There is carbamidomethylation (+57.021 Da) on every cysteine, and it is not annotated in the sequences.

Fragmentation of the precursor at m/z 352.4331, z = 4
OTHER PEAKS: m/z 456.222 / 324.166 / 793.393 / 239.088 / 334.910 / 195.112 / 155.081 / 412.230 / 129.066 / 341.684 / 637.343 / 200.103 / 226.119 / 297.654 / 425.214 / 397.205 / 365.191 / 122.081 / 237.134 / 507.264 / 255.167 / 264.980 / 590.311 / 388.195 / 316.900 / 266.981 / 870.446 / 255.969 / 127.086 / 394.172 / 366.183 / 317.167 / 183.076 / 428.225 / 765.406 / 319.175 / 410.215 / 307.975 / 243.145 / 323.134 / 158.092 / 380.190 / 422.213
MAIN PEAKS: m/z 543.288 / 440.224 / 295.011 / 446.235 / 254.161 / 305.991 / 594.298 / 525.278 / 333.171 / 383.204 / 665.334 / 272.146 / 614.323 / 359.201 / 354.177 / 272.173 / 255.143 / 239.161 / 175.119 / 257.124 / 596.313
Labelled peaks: 127.086 (int. GP-28), 129.066 (int. GA), 155.081 (int. GP), 158.092 (y1-17), 175.119 (y1), 200.103 (int. AQ), 226.119 (int. PGA), 237.134 (b2-17), 254.161 (b2), 255.143 (y2-17), 257.124 (int. GAQ), 272.146 (y5^2+), 272.173 (y2), 297.654 (b6^2+), 324.166 (b7-18^2+), 333.171 (b7^2+), 354.177 (int. PGAQ), 359.201 (y3), 365.191 (b3-18), 383.204 (b3), 388.195 (b8-18^2+), 397.205 (b8^2+), 412.230 (a4), 422.213 (b4-18), 425.214 (int. PGAQA), 428.225 (y4-18), 440.224 (b4), 446.235 (y4), 525.278 (y5-18), 543.288 (y5), 594.298 (b6), 596.313 (y6-18), 614.323 (y6), 637.343 (a7), 665.334 (b7), 793.393 (b8), 870.446 (y9)
Possible identities: {"RPEGPGAQAPSSPR": "firm"}
Modified residues: none; Chemical formula: C58H95N21O20; Bonds covered: 12 of 13; Observed mass: 1405.703 Da

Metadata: Sample species: Homo sapiens. Proteolytic enzyme: trypsin. The fragmentation method was HCD.